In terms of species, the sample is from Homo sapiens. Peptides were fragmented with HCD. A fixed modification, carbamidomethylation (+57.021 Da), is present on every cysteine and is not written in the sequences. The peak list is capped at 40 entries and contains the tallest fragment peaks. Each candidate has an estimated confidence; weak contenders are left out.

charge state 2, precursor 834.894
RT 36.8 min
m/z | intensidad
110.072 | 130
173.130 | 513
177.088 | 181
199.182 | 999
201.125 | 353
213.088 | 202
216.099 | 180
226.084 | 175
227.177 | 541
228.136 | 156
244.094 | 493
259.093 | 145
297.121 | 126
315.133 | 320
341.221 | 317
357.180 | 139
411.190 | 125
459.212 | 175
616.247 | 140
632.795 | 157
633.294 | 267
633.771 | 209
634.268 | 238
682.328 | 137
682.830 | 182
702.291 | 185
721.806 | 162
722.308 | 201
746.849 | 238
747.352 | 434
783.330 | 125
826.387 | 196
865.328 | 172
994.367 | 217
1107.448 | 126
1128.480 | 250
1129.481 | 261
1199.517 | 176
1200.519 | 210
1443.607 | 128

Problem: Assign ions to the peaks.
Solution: y2 +TG = 177.088; y6 = 702.291; y10 = 1128.480; y11 +A = 1199.517; y13^2 +NE = 721.806; b2 +LL = 227.177; b3 +N = 341.221; b11^2 = 632.795; b12^2 +V = 682.328; b13^2 +E = 746.849; a2 = 199.182; int(NEA-H2O) = 297.121; int(NEA) = 315.133; int(LNE) = 357.180; H immonium = 110.072; b12^2+i = 682.830; y13^2+i = 722.308; y10+i = 1129.481; y11+i = 1200.519

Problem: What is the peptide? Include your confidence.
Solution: LLNEASTTHHCVETG (prob. 0.99)

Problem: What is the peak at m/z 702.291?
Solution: The ion y6 gives the peak at m/z 702.291; it corresponds to the last 6 residues (HCVETG), charge 1+.

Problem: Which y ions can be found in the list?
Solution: y2, y6, y10, y11 and y13.

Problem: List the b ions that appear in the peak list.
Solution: b2, b3, b11, b12 and b13.